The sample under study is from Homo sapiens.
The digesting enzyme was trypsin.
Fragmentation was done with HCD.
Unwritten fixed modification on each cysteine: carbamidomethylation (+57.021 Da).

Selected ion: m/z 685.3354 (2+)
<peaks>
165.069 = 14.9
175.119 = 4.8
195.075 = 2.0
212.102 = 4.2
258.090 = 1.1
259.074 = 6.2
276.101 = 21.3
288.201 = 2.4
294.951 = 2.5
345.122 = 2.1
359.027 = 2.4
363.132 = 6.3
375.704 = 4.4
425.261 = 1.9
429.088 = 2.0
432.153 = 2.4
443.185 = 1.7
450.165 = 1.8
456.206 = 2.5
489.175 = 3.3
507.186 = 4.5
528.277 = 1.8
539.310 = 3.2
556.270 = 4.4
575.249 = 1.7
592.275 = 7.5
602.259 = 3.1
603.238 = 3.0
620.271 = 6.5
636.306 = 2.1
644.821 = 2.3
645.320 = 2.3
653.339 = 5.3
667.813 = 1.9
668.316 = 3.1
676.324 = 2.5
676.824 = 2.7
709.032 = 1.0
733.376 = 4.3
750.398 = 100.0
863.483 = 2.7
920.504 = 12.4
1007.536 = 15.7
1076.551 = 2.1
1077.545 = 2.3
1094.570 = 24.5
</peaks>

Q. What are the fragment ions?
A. y1 = 175.12, b2-64 = 212.10, b2-18 = 258.09, b2-17 = 259.07, b2 = 276.10, y2 = 288.20, b3-18 = 345.12, b3 = 363.13, y7(2+) = 375.70, y3 = 425.26, b4-18 = 432.15, b5-64 = 443.19, b4 = 450.17, b5-18 = 489.18, b5 = 507.19, b6-64 = 556.27, a6 = 592.28, b6-18 = 602.26, b6-17 = 603.24, b6 = 620.27, p-64(2+) = 653.34, p-18(2+) = 676.32, p-17(2+) = 676.82, y7-17 = 733.38, y7 = 750.40, y8 = 863.48, y9 = 920.50, y10 = 1007.54, y11-18 = 1076.55, y11-17 = 1077.55, y11 = 1094.57

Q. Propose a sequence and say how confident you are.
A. M[Oxidation]QSSGIPNGGHIR
Reliability: confident, 99%